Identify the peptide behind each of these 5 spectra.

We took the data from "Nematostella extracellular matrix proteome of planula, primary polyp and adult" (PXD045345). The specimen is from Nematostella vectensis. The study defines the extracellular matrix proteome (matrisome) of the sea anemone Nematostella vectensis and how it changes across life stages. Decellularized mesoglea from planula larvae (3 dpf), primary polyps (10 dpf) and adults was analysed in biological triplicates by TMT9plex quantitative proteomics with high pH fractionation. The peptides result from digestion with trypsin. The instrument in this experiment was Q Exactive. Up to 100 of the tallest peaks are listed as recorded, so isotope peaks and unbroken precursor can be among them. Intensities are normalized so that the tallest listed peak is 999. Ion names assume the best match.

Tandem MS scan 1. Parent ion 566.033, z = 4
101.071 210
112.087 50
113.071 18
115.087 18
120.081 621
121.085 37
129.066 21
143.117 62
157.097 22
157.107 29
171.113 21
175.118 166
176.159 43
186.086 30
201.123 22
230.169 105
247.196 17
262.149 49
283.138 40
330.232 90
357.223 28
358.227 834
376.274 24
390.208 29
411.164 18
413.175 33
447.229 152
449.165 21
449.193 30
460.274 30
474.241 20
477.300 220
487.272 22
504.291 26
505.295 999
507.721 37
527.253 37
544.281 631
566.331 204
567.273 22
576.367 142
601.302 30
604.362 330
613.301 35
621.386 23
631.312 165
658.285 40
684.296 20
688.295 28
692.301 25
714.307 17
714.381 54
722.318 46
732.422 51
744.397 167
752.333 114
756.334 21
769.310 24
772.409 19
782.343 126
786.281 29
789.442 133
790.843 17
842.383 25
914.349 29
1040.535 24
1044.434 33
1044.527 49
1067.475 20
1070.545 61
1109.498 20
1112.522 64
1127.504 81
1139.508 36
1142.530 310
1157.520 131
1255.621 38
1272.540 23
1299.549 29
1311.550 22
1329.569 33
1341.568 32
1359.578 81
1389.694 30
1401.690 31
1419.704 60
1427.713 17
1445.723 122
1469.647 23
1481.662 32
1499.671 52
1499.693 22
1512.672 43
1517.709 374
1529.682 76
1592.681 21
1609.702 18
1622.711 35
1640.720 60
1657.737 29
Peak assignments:
  505.30 b2
  358.23 b1
  544.28 y5
  120.08 immonium F
  1517.71 b11
  604.36 b3
  477.30 a2
  101.07 immonium Q
  744.40 y7
  175.12 y1
  631.31 y6
  447.23 y4
  576.37 a3
  789.44 b5
  1157.52 y10
  230.17 whole tag
  330.23 a1
  1359.58 y12
  1529.68 y14
  143.12 internal GL-CO
  1640.72 y15-NH3
  732.42 b4
  112.09 immonium R-NH3
  262.15 y2
  1512.67 y14-NH3
  283.14 internal PGQ
  527.25 y5-NH3
  121.09 immonium F iso1
  1139.51 y10-H2O
  613.30 y6-H2O
  1044.43 y9
  1341.57 y12-H2O
  186.09 internal QG
  449.19 y8++
  390.21 y3
  157.11 y1-H2O
  1657.74 y15
  1499.69 b11-H2O
  201.12 internal LS
  171.11 internal GL
  772.41 b5-NH3
Interpretation: (+229.16)-QFVQGLSDIFDISPGQSR with a potassium ion in place of a proton (+37.956 Da); the site is not settled
ID confidence: 90%

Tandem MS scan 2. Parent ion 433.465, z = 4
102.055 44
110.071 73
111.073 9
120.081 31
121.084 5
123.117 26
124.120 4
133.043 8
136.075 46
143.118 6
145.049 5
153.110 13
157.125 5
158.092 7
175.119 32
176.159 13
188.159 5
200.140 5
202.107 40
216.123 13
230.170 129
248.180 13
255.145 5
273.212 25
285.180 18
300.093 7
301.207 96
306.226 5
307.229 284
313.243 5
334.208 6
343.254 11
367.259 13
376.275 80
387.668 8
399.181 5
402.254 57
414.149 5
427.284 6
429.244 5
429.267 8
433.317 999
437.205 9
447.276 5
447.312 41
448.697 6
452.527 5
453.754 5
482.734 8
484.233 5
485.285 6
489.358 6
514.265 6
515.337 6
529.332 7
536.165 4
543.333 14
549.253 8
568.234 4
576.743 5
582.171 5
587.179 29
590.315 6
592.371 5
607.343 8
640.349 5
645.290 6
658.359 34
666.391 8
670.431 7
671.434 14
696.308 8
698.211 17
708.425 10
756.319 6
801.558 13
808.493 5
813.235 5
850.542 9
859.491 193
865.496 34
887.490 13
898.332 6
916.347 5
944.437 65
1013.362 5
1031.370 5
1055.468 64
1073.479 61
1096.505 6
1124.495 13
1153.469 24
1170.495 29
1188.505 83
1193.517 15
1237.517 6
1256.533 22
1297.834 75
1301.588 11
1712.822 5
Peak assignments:
  230.17 whole tag
  301.21 b1
  1188.51 y8
  376.28 y1
  944.44 y6
  1055.47 y7-H2O
  1073.48 y7
  402.25 a2
  102.06 immonium E
  447.31 y2
  658.36 b4
  1170.50 y8-H2O
  273.21 a1
  543.33 b3
  1124.50 b8
  1301.59 y9
  437.21 y5++
  607.34 y3
  387.67 y4++
  133.04 immonium C(cam)
  590.32 y3-NH3
  515.34 a3
  1096.51 a8
  756.32 y4-H2O
  640.35 b4-H2O
Interpretation: (+229.16)-AEIDEAVEC(+57.02)AK(+229.16) with a calcium ion in place of two protons (+37.947 Da); the site is not settled
ID confidence: 90%

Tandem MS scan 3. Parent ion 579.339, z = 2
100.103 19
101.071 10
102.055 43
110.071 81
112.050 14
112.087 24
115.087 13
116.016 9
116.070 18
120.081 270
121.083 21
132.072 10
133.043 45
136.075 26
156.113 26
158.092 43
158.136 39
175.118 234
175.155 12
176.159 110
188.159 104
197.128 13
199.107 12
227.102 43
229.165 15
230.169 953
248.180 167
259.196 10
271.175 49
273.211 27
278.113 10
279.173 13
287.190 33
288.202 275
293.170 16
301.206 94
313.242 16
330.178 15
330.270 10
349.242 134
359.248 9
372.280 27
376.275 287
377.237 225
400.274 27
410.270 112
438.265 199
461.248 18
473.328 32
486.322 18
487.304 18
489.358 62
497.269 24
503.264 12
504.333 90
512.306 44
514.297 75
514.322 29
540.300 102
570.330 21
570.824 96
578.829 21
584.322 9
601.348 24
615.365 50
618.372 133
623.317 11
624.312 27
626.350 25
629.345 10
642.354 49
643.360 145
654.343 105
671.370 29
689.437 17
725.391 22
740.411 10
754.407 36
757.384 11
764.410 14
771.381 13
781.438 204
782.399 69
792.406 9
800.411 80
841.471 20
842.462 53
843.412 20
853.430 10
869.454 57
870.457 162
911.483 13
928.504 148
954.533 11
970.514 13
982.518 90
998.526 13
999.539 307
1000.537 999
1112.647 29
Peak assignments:
  230.17 whole tag
  288.20 y2
  175.12 y1
  870.46 y7
  643.36 b4
  514.30 y4
  869.45 b6
  615.37 a4
  271.18 y2-NH3
  102.06 immonium E
  158.09 y1-NH3
  287.19 b1
  514.32 b3
  400.27 b2
  372.28 a2
  112.09 immonium R-NH3
  497.27 y4-NH3
  578.83 precursor++
  486.32 a3
  757.38 y6
  740.41 b5
  259.20 a1
Interpretation: (+229.16)-GLNEPEIR as its M+1 isotope
ID confidence: 90%
Calculated mass: 1155.6451 Da | Share of listed intensity explained: 30% | Cleavages seen: 7 of 7 | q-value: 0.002

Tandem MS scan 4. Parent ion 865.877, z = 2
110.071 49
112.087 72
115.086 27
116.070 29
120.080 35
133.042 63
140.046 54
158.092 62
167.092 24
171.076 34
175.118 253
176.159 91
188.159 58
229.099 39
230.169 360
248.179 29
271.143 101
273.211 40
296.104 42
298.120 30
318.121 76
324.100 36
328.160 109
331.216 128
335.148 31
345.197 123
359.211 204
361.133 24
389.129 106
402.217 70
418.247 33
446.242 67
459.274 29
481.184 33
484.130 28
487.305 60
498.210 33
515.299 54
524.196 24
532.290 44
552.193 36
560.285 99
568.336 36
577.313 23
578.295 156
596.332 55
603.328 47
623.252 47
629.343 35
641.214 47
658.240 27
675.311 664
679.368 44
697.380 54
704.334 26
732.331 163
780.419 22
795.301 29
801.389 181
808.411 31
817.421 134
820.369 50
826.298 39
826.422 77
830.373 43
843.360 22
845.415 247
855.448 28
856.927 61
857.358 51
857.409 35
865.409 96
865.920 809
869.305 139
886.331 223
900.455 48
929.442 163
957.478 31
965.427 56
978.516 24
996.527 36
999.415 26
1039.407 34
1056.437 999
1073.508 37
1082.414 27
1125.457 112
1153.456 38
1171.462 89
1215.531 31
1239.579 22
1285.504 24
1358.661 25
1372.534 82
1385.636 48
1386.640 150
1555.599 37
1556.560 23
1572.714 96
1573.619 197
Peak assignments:
  1056.44 y8
  675.31 b4
  230.17 whole tag
  175.12 y1
  845.42 b6
  886.33 y6
  359.21 b1
  732.33 b5
  869.31 y6-NH3
  817.42 a6
  331.22 a1
  389.13 internal PMC(+57.02)
  560.29 b3
  1171.46 y9
  1372.53 y11
  318.12 y2-NH3
  112.09 immonium R-NH3
  446.24 b2
  133.04 immonium C(cam)
  158.09 y1-NH3
  857.36 precursor-NH3++
  641.21 y4-NH3
  532.29 a3
  296.10 internal C(+57.02)Y-CO
  229.10 internal PM
  1073.51 b8
  552.19 internal PMC(+57.02)Y
  324.10 internal C(+57.02)Y
  1039.41 y8-NH3
  498.21 y3
  418.25 a2
  481.18 y3-NH3
  335.15 y2
  1215.53 b9-H2O
  484.13 internal C(+57.02)YC(+57.02)
  658.24 y4
  999.42 y7
  704.33 a5
  1285.50 y10
Interpretation: (+229.16)-ESNN(+0.98)GIPMC(+57.02)YC(+57.02)R
ID confidence: 99%
Calculated mass: 1729.7425 Da | Share of listed intensity explained: 53% | Cleavages seen: 10 of 11 | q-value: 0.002

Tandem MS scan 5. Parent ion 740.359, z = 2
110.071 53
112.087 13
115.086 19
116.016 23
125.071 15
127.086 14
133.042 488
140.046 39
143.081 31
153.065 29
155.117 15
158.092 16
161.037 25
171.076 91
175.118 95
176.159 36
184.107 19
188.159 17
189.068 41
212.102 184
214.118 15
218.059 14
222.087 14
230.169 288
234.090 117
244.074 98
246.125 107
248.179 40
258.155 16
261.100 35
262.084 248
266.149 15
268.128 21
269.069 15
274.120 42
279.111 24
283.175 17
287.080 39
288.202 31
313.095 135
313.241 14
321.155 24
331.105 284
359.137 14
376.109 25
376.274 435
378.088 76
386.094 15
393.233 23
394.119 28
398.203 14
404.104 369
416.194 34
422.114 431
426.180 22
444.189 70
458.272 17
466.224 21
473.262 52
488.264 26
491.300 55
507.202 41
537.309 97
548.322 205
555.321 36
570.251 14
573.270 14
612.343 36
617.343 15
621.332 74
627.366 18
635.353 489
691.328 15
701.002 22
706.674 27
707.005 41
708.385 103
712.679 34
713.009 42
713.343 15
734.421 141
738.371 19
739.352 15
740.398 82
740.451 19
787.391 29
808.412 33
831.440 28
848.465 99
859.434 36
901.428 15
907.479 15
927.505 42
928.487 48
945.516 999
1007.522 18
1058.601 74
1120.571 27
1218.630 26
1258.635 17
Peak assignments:
  945.52 y7
  635.35 y4
  133.04 a1
  376.27 y1
  422.11 b3
  404.10 b3-H2O
  230.17 whole tag
  262.08 b2
  548.32 y3
  212.10 internal PN
  734.42 y5
  234.09 a2
  246.13 internal C(+57.02)L-CO
  848.47 y6
  244.07 b2-H2O
  1058.60 y8
  491.30 y2
  473.26 y7++
  928.49 y7-NH3
  274.12 internal C(+57.02)L
  927.51 y7-H2O
  831.44 y6-NH3
  394.12 a3
  1218.63 y9
  184.11 internal PN-CO
  214.12 internal NV
  617.34 y4-H2O
  570.25 internal PNVSGD
  398.20 internal PNVS
Interpretation: C(+57.02)TC(+57.02)LPNVSGDK(+229.16)
ID confidence: 99%
Calculated mass: 1478.7060 Da | Share of listed intensity explained: 67% | Cleavages seen: 9 of 10 | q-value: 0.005